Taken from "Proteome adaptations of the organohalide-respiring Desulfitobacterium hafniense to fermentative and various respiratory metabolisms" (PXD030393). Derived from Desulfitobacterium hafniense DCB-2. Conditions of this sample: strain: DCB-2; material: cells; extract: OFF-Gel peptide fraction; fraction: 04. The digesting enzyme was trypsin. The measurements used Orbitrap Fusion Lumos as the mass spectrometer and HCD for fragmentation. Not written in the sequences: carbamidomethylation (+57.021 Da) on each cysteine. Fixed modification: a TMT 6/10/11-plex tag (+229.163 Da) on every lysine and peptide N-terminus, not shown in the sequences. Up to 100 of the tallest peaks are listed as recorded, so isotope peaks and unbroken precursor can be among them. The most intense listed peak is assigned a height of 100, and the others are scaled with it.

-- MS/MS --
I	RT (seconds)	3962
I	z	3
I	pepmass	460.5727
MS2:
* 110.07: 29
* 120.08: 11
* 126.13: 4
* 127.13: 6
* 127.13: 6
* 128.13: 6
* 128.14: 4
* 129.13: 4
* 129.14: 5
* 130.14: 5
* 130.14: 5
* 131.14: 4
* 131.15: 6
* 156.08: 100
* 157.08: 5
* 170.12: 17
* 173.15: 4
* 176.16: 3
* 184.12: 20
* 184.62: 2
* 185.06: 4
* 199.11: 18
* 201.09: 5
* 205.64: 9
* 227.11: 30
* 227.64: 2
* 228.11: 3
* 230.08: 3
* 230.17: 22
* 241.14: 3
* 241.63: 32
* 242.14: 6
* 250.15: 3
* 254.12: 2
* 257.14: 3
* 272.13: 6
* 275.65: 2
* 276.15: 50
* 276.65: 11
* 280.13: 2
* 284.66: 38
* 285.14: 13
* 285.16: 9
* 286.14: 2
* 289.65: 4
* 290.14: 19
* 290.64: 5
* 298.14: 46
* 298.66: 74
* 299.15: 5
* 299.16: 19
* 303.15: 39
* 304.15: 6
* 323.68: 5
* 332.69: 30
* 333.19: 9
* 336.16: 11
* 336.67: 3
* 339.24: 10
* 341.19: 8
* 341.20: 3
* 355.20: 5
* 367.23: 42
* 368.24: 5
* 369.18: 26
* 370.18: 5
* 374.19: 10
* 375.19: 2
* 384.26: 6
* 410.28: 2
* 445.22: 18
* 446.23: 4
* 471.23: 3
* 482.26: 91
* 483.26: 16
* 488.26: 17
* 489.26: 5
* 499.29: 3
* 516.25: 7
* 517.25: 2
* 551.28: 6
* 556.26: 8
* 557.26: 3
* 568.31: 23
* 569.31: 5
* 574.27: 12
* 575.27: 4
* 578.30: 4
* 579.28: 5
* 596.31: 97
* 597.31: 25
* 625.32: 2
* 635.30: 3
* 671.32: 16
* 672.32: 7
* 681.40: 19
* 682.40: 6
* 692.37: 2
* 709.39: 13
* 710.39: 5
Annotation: 156.08 -> y1, 303.15 -> y2, 374.19 -> y3, 445.22 -> y4, 574.27 -> y5, 671.32 -> y6, 336.16 -> y6^2, 367.23 -> b1, 184.12 -> b1^2, 482.26 -> b2, 241.63 -> b2^2, 596.31 -> b3, 298.66 -> b3^2, 709.39 -> b4, 355.20 -> b4^2, 285.14 -> y2-H2O, 556.26 -> y5-H2O, 578.30 -> b3-H2O, 579.28 -> b3-NH3, 289.65 -> b3-H2O^2, 290.14 -> b3-NH3^2, 692.37 -> b4-NH3, 339.24 -> a1, 568.31 -> a3, 681.40 -> a4, 199.11 -> internal PE-CO, 201.09 -> internal EA, 227.11 -> internal PE, 230.08 -> internal DN, 254.12 -> internal EAA-H2O, 272.13 -> internal EAA, 280.13 -> internal PEA-H2O, 298.14 -> internal PEA, 369.18 -> internal PEAA, 516.25 -> internal PEAAF, 110.07 -> Imm-H, 120.08 -> Imm-F, 230.17 -> cleaved tag, 126.13 -> reporter, 127.13 -> reporter, 127.13 -> reporter, 128.13 -> reporter, 128.14 -> reporter, 129.13 -> reporter, 129.14 -> reporter, 130.14 -> reporter, 130.14 -> reporter, 131.14 -> reporter, 131.15 -> reporter, 157.08 -> y1 M+1, 184.62 -> b1^2 M+1, 228.11 -> internal PE M+1, 242.14 -> b2^2 M+1, 286.14 -> y2-H2O M+1, 290.64 -> b3-NH3^2 M+1, 299.15 -> internal PEA M+1, 299.16 -> b3^2 M+1, 304.15 -> y2 M+1, 336.67 -> y6^2 M+1, 368.24 -> b1 M+1, 370.18 -> internal PEAA M+1, 375.19 -> y3 M+1, 446.23 -> y4 M+1, 483.26 -> b2 M+1, 517.25 -> internal PEAAF M+1, 557.26 -> y5-H2O M+1, 569.31 -> a3 M+1, 575.27 -> y5 M+1, 597.31 -> b3 M+1, 672.32 -> y6 M+1, 682.40 -> a4 M+1, 710.39 -> b4 M+1
Suggested sequence: HDNLPEAAFH [99%]
PTMs: only the fixed ones | Elemental formula: C59[13C]4H91N16[15N]O18 | Theoretical neutral mass: 1378.6833 Da | Intensity explained: 81% | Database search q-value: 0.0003 | Order not shown by the fragments: none